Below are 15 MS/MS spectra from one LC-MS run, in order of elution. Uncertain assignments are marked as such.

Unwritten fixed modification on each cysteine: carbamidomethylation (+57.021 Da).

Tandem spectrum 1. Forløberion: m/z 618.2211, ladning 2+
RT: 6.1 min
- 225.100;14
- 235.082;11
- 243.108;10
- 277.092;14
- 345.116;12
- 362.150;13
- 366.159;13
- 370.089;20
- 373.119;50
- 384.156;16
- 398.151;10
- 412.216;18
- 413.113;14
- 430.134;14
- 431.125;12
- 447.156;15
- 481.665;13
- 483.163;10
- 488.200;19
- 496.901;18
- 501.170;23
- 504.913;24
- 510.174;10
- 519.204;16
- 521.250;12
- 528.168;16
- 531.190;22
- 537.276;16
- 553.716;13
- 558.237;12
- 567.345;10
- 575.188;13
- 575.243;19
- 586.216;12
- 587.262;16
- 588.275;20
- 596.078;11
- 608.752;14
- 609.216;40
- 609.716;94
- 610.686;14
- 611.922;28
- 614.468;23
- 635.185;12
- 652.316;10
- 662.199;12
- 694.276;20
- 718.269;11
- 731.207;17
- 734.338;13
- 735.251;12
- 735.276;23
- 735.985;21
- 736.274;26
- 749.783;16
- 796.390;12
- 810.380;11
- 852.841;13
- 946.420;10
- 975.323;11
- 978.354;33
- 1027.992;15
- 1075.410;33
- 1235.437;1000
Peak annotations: 243.108 (y2 +SH) | 575.243 (y6) | 735.276 (y7 +C) | 978.354 (y10 +DGA) | 1075.410 (y11 +P) | 373.119 (b3 +CPD) | 430.134 (b4 +G) | 501.170 (b5 +A) | 225.100 (y2-H2O) | 483.163 (b5-H2O) | 975.323 (b10-H2O) | 345.116 (a3) | 609.216 (p-H2O 2+) | 609.716 (p-NH3 2+) | 1235.437 (p)
Matches:
* CPDGACSSSASH (0.90)
Molecular formula: C45H70N16O21S2
Backbone bonds with an ion: 7 of 11
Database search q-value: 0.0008
Source protein: Rubrerythrin diiron-binding domain-containing protein (Amuc_2055, B2UP94)
Location: 103-114
Species: Akkermansia muciniphila
Observed mass: 1234.428 Da
Order not shown by the fragments: S7-A10, S11-H12

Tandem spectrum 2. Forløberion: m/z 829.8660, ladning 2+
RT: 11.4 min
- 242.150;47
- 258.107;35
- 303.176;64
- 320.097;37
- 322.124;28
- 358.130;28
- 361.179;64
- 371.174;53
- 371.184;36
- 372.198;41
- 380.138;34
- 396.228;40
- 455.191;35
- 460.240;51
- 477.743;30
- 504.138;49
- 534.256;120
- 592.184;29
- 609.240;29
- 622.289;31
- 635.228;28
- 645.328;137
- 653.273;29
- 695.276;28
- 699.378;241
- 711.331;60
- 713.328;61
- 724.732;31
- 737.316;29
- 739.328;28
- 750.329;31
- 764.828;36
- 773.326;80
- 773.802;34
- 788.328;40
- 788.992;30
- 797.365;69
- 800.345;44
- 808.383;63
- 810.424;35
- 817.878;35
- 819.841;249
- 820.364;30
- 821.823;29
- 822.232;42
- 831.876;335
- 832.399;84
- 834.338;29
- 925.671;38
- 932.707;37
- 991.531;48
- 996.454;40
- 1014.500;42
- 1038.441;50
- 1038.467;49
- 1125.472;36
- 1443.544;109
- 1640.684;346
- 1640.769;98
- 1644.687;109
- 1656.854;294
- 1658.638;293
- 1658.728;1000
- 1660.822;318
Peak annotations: 361.179 (y3 +EGR) | 460.240 (y4 +V) | 645.328 (y6 +GQ) | 808.383 (y7 +Y) | 1038.441 (y9 +N(+0.98)D) | 1125.472 (y10 +S) | 773.326 (y13 2+ +QEY) | 242.150 (b2 +LQ) | 371.184 (b3 +E) | 534.256 (b4 +Y) | 1658.728 (p)
Matches:
* LQEYSN(+0.98)DYGQVEGR (0.85)
* none of these (0.15)
Molecular formula: C70H103N19O28
Backbone bonds with an ion: 9 of 13
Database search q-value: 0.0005
Source protein: Ferredoxin (Amuc_1611, B2ULY7)
Location: 130-143
Species: Akkermansia muciniphila
Observed mass: 1657.717 Da
Order not shown by the fragments: N6-D7, G9-Q10, E12-R14

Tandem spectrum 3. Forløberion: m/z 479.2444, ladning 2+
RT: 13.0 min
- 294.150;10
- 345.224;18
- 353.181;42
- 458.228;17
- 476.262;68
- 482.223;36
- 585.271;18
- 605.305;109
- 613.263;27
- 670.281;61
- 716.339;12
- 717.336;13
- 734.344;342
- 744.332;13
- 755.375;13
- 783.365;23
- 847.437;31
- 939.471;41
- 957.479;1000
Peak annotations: no ion series assigned
Matches: none found
Observed mass: 956.474 Da

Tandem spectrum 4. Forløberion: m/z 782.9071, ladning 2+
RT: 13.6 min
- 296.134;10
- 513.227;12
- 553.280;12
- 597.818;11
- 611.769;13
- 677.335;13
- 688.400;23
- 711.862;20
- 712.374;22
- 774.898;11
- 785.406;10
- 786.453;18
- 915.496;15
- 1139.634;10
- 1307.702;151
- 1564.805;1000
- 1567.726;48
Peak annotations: 688.400 (y6) | 1139.634 (y10) | 1307.702 (y12 +PA) | 711.862 (y13 2+ +D) | 513.227 (b6) | 1564.805 (p)
Matches:
* AADPASHQVDIALTR (0.85)
* none of these (0.15)
Molecular formula: C66H109N21O23
Backbone bonds with an ion: 5 of 14
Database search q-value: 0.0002
Source protein: ROK family protein (Amuc_0590, B2UPF0)
Location: 30-44
Species: Akkermansia muciniphila
Observed mass: 1563.800 Da
Order not shown by the fragments: P4-A5, H7-V9, D10-R15

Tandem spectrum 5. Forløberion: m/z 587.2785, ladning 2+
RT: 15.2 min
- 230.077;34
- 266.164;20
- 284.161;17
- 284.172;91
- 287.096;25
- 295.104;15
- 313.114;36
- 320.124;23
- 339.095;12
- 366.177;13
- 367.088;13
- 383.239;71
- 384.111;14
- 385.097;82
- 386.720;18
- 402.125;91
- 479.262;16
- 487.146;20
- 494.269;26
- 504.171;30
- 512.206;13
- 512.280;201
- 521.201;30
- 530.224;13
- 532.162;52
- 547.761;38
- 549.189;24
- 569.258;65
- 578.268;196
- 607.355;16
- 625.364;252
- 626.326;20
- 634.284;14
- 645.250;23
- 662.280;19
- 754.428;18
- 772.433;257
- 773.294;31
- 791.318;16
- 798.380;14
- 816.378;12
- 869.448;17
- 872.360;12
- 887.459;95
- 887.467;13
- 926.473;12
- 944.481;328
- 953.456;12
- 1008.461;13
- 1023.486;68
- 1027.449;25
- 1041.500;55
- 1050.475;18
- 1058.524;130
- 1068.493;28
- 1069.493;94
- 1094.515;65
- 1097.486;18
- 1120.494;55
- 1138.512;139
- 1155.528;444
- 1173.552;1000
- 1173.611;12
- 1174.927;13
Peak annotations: 284.172 (y2 +HK) | 383.239 (y3 +V) | 512.280 (y4 +E) | 625.364 (y5 +L) | 772.433 (y6 +F) | 386.720 (y6 2+) | 887.459 (y7 +D) | 944.481 (y8 +G) | 1058.524 (y9 +N) | 230.077 (b2 +DN) | 287.096 (b3 +G) | 402.125 (b4 +D) | 549.189 (b5 +F) | 662.280 (b6 +L) | 791.318 (b7 +E) | 1027.449 (b9 +VH) | 494.269 (y4-H2O) | 607.355 (y5-H2O) | 754.428 (y6-H2O) | 869.448 (y7-H2O) | 926.473 (y8-H2O) | 1041.500 (y9-NH3) | 384.111 (b4-H2O) | 385.097 (b4-NH3) | 532.162 (b5-NH3) | 645.250 (b6-NH3) | 521.201 (a5) | 634.284 (a6) | 578.268 (p-H2O 2+) | 1173.552 (p) | 320.124 (internal GDF) | 366.177 (internal EVH) | 479.262 (internal LEVH)
Matches:
* DNGDFLEVHK (0.99)
Molecular formula: C51H76N14O18
Backbone bonds with an ion: 9 of 9
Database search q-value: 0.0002
Source protein: Carboxyl transferase (Amuc_0201, B2UM96)
Location: 296-305
Species: Akkermansia muciniphila
Observed mass: 1172.542 Da
Order not shown by the fragments: none

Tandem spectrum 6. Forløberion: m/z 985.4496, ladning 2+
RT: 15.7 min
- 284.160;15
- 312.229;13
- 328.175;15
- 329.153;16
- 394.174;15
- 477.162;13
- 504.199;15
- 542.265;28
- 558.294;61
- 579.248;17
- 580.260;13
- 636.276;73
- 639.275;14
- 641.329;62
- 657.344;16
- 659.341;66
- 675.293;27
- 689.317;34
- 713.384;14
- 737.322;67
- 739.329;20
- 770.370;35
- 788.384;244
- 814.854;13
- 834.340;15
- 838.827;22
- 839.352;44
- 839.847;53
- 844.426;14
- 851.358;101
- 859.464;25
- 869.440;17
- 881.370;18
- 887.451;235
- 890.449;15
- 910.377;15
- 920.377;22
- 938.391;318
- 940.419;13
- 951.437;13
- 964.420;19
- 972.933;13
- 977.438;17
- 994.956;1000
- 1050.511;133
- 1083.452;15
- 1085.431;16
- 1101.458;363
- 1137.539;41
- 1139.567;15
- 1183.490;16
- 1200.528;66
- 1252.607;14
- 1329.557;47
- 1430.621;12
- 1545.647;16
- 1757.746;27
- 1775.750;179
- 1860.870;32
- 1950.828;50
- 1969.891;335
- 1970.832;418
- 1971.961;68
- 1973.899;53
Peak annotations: 394.174 (y3 +CSK) | 579.248 (y5 +GQ) | 636.276 (y6 +G) | 737.322 (y7 +T) | 851.358 (y8 +N) | 938.391 (y9 +S) | 1101.458 (y10 +Y) | 1200.528 (y11 +V) | 1329.557 (y12 +E) | 1757.746 (y16) | 312.229 (b3 +VLV) | 558.294 (b5 +MD) | 641.329 (b6 +T(-18.01)) | 770.370 (b7 +E) | 869.440 (b8 +V) | 834.340 (y8-NH3) | 920.377 (y9-H2O) | 1083.452 (y10-H2O) | 1183.490 (y11-NH3) | 1969.891 (p)
Matches:
* VLVMDT(-18.01)EVYSNTGGQCSK (0.45)
* VLVMDTE(-18.01)VYSNTGGQCSK (0.20)
* VLVMD(-18.01)TEVYSNTGGQCSK (0.10)
* none of these (0.25)
Observed mass: 1968.885 Da

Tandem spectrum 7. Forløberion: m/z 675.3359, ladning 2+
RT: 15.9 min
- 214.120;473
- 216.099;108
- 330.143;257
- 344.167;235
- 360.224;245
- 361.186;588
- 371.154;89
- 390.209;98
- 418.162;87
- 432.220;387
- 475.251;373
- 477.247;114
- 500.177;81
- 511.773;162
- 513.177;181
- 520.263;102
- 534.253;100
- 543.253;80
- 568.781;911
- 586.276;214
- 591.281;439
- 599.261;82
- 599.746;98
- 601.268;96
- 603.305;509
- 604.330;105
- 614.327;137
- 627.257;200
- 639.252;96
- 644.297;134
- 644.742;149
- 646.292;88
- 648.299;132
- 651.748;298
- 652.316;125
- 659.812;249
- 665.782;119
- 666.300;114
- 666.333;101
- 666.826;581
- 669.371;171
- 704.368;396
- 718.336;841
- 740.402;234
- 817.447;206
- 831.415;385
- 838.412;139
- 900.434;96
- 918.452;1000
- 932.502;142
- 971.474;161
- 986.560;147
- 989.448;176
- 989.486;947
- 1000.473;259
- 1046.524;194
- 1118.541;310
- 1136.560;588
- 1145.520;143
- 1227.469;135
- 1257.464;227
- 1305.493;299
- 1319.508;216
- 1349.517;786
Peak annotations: 360.224 (y4) | 475.251 (y5 +N(+0.98)) | 603.305 (y6 +Q) | 718.336 (y7 +D) | 831.415 (y8 +I) | 918.452 (y9 +S) | 989.486 (y10 +A) | 1136.560 (y11 +F) | 568.781 (y11 2+) | 214.120 (b2 +NV) | 361.186 (b3 +F) | 432.220 (b4 +A) | 586.276 (y6-NH3) | 900.434 (y9-H2O) | 971.474 (y10-H2O) | 1118.541 (y11-H2O) | 614.327 (b6-H2O) | 666.333 (p-H2O 2+) | 666.826 (p-NH3 2+)
Matches:
* NVFASIDQN(+0.98)GVGK (0.98)
Molecular formula: C58H92N16O21
Backbone bonds with an ion: 8 of 12
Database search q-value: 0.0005
Source protein: Pyruvate, phosphate dikinase (Amuc_1974, B2UNS1)
Location: 838-850
Species: Akkermansia muciniphila
Observed mass: 1348.657 Da
Order not shown by the fragments: N1-V2, G10-K13

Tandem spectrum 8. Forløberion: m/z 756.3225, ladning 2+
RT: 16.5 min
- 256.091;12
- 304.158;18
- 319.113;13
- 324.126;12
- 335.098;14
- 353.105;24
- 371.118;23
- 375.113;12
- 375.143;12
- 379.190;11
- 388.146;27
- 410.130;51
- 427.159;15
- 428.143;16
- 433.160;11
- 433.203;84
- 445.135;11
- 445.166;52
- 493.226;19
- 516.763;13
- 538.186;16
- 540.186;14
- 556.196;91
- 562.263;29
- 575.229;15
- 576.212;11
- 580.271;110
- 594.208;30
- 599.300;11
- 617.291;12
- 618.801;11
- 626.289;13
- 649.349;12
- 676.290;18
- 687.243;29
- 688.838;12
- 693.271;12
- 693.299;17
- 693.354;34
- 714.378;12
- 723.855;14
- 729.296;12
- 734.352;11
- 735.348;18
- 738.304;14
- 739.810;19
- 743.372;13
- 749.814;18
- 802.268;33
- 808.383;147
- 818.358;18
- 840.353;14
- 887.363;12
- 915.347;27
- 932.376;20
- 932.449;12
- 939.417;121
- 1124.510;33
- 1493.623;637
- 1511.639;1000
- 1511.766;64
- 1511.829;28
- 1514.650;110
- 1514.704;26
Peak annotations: 304.158 (y2 +ER) | 433.203 (y3 +E) | 580.271 (y4 +F) | 693.354 (y5 +L) | 808.383 (y6 +D) | 939.417 (y7 +M) | 1124.510 (y9 +GQ) | 388.146 (b4) | 445.166 (b5 +G) | 932.376 (b9) | 562.263 (y4-H2O) | 371.118 (b4-NH3) | 427.159 (b5-H2O) | 428.143 (b5-NH3) | 556.196 (b6-NH3) | 687.243 (b7-NH3) | 802.268 (b8-NH3) | 915.347 (b9-NH3) | 1511.639 (p)
Matches:
* QN(+0.98)GSGQMDLFEER (0.99)
Molecular formula: C61H94N18O25S
Backbone bonds with an ion: 8 of 12
Source protein: DNA polymerase I (polA, B2UNN5)
Location: 334-346
Species: Akkermansia muciniphila
Observed mass: 1510.630 Da
Order not shown by the fragments: Q1-S4, E12-R13

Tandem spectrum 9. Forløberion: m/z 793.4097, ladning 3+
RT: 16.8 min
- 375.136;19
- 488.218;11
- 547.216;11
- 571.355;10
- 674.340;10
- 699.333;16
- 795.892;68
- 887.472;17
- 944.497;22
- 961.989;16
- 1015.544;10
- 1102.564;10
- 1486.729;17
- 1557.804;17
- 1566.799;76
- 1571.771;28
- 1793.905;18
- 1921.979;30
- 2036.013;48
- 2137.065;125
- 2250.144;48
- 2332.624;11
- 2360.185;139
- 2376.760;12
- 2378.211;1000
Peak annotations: 1566.799 (y14) | 1793.905 (y16 +NI) | 1921.979 (y17 +Q) | 2036.013 (y18 +N) | 2137.065 (y19 +T) | 2250.144 (y20 +I) | 699.333 (b7) | 1102.564 (b21 2+) | 2378.211 (p)
Matches:
* GAITNQNIHDALTAQGVEVDRR (0.90)
Molecular formula: C98H164N34O35
Backbone bonds with an ion: 8 of 21
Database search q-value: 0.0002
Source protein: Large ribosomal subunit protein bL9 (rplI, B2URE5)
Location: 94-115
Species: Akkermansia muciniphila
Observed mass: 2377.207 Da
Order not shown by the fragments: G1-A2, H9-R21

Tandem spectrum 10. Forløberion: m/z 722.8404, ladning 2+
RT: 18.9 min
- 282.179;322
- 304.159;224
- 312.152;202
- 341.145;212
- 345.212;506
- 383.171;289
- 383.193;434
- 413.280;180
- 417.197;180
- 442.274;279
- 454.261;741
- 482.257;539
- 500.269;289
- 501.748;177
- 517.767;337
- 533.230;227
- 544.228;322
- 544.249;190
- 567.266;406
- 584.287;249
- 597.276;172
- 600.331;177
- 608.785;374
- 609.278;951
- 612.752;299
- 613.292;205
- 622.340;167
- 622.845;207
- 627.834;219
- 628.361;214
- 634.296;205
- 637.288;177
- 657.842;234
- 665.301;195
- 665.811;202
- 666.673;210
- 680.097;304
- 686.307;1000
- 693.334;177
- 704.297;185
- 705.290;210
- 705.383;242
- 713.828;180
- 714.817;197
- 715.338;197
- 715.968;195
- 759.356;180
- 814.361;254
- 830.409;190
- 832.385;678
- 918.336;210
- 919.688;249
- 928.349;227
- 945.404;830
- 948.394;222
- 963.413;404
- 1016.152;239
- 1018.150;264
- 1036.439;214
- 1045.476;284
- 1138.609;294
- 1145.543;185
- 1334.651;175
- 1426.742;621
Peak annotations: 304.159 (y2 +ER) | 544.228 (y4 +E(-18.01)E) | 686.307 (y6 +AA) | 814.361 (y7 +Q) | 945.404 (y8 +M) | 1145.543 (y10 +TV) | 608.785 (y11 2+ +A) | 500.269 (b5) | 759.356 (b7 +MQ) | 830.409 (b8 +A) | 383.193 (b4-H2O) | 482.257 (b5-H2O) | 613.292 (b6-H2O) | 713.828 (p-H2O 2+)
Matches:
* DLATVMQAAE(-18.01)EER (0.40)
* DLATVMQAAEE(-18.01)ER (0.40)
* DLATVMQAAEEE(-18.01)R (0.05)
Source protein: Chaperone protein ClpB (clpB, B2UQD4)
Location: 85-97
Species: Akkermansia muciniphila
Observed mass: 1443.666 Da

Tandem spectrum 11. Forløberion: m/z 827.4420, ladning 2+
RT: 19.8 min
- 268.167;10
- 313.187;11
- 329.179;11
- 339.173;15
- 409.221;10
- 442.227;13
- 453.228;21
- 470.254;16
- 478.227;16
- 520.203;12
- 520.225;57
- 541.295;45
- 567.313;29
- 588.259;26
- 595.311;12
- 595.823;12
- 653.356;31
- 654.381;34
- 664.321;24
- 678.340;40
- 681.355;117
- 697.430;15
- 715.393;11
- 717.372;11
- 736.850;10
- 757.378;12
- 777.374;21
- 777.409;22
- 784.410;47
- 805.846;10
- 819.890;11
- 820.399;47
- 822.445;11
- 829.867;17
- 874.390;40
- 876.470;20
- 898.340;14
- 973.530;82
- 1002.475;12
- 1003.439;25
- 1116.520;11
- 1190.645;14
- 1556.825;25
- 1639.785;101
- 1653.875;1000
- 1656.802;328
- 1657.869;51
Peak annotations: 478.227 (y4) | 678.340 (y6 +SI) | 777.409 (y7 +V) | 876.470 (y8 +V) | 973.530 (y9 +P) | 1556.825 (y15) | 268.167 (b3 +PLG) | 567.313 (b6 +ADL) | 681.355 (b7 +N) | 653.356 (a7) | 1653.875 (p)
Matches:
* PLGADLNPVVSISDTR (0.99)
Molecular formula: C71H120N20O25
Backbone bonds with an ion: 8 of 15
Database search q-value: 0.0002
Source protein: Uncharacterized protein (Amuc_0513, B2UNY1)
Location: 628-643
Species: Akkermansia muciniphila
Observed mass: 1652.869 Da
Order not shown by the fragments: L2-G3, A4-L6, S11-I12, S13-R16

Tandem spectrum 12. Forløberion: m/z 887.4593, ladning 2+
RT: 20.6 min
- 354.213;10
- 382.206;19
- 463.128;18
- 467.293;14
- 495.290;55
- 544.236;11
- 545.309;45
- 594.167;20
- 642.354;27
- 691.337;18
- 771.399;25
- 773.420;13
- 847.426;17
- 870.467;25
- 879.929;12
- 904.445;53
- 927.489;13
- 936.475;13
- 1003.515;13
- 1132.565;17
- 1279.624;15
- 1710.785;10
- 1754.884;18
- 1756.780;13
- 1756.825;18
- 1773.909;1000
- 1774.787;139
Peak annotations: 691.337 (y6) | 847.426 (y8 +GV) | 904.445 (y9 +G) | 1003.515 (y10 +V) | 1132.565 (y11 +E) | 1279.624 (y12 +F) | 382.206 (b4) | 495.290 (b5 +L) | 642.354 (b6 +F) | 771.399 (b7 +E) | 870.467 (b8 +V) | 927.489 (b9 +G) | 354.213 (a4) | 467.293 (a5) | 1773.909 (p)
Matches:
* PGNILFEVGGVTESQAR (0.90)
Molecular formula: C77H124N22O26
Backbone bonds with an ion: 7 of 16
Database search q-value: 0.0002
Source protein: Large ribosomal subunit protein uL16 (rplP, B2UMT2)
Location: 100-116
Species: Akkermansia muciniphila
Observed mass: 1772.904 Da
Order not shown by the fragments: P1-I4, G10-V11, T12-R17

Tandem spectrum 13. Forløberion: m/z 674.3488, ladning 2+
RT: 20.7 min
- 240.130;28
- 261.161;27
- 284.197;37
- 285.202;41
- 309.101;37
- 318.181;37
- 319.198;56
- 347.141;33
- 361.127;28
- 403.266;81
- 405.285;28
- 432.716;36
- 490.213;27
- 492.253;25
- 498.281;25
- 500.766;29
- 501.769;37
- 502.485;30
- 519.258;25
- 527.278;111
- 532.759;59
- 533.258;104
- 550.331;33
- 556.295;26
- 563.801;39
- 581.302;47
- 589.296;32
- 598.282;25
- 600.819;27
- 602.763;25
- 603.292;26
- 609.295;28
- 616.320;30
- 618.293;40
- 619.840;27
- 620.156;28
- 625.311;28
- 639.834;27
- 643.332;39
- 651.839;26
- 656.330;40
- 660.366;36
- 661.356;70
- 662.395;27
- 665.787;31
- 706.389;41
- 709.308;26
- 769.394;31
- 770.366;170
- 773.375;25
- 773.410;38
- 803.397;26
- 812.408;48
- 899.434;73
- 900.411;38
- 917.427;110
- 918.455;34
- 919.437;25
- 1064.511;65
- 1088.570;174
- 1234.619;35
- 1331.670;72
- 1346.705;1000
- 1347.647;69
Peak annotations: 319.198 (y3 +ATK) | 770.366 (y7) | 917.427 (y8 +F) | 1064.511 (y9 +F) | 532.759 (y9 2+) | 589.296 (y10 2+ +L) | 1234.619 (y11 +G) | 284.197 (b3 +IGL) | 706.389 (b6 +FFQ) | 803.397 (b7 +N(-17.03)) | 527.278 (y5-H2O) | 899.434 (y8-H2O) | 900.411 (y8-NH3) | 609.295 (y11-NH3 2+) | 318.181 (internal GLF)
Matches:
* IGLFFQN(-17.03)PEATK (0.70)
* none of these (0.30)
Observed mass: 1346.683 Da

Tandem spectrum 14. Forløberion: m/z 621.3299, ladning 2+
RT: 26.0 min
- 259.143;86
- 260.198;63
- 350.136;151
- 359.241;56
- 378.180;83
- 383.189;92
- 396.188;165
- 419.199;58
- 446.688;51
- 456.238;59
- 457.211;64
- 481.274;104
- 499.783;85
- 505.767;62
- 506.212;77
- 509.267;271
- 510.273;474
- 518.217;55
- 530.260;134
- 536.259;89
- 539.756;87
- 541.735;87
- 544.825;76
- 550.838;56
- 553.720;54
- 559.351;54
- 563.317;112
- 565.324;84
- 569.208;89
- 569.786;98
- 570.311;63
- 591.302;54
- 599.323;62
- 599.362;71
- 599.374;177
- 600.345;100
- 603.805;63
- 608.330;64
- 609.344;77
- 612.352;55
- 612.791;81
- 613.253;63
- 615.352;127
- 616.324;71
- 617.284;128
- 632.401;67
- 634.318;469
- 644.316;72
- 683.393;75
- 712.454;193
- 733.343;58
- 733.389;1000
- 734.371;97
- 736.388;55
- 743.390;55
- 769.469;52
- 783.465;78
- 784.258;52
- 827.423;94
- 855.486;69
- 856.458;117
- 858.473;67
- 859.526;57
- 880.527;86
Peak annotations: 260.198 (y2 +LK) | 634.318 (y5 +QDM) | 733.389 (y6 +V) | 396.188 (b4) | 509.267 (b5 +I) | 608.330 (b6 +V) | 736.388 (b7 +Q) | 616.324 (y5-H2O) | 617.284 (y5-NH3) | 378.180 (b4-H2O) | 591.302 (b6-NH3) | 481.274 (a5)
Matches:
* (-18.01)-EGINIVQDMLK (0.55)
* none of these (0.45)
Observed mass: 1240.645 Da

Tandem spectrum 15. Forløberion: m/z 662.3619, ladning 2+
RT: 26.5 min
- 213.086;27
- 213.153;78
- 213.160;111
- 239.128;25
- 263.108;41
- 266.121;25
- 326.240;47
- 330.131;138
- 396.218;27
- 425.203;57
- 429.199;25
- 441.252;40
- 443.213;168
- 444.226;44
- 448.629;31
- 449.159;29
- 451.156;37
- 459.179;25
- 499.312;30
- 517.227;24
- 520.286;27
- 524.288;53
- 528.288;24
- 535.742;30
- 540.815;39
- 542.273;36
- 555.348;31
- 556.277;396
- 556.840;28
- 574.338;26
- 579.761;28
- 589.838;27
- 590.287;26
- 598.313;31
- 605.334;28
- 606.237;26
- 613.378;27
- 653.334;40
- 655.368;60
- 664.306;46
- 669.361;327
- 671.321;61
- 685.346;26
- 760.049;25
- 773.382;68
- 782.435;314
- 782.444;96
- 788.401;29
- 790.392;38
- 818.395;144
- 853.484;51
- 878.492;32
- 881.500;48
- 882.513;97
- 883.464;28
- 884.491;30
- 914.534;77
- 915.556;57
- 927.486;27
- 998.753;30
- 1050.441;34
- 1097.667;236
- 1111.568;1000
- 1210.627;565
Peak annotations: 441.252 (y3 +FFK) | 556.277 (y4 +D) | 669.361 (y5 +I) | 782.444 (y6 +L) | 881.500 (y7 +V) | 1111.568 (y9 +N(+0.98)D) | 1210.627 (y10 +V) | 213.160 (b2 +IV) | 443.213 (b4 +N(+0.98)D) | 542.273 (b5 +V) | 655.368 (b6 +L) | 883.464 (b8 +ID) | 425.203 (b4-H2O) | 330.131 (internal VN(+0.98)D) | 429.199 (internal VN(+0.98)DV)
Matches:
* IVN(+0.98)DVLIDFFK (0.98)
Molecular formula: C64H98N12O18
Backbone bonds with an ion: 7 of 10
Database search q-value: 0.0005
Source protein: Phosphoribosylaminoimidazole-succinocarboxamide synthase (purC, B2UP00)
Location: 154-164
Species: Akkermansia muciniphila
Observed mass: 1322.709 Da
Order not shown by the fragments: N3-D4, F9-K11

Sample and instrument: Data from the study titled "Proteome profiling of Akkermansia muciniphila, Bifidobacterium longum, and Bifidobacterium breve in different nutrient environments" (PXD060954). The biological source of the sample is Akkermansia muciniphila ATCC BAA-835. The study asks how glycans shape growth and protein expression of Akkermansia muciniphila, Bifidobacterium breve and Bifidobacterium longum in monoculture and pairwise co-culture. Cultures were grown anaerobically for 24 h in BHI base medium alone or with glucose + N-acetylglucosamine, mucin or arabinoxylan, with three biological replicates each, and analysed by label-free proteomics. Peptides were produced with trypsin as the protease. MS instrument: timsTOF Pro.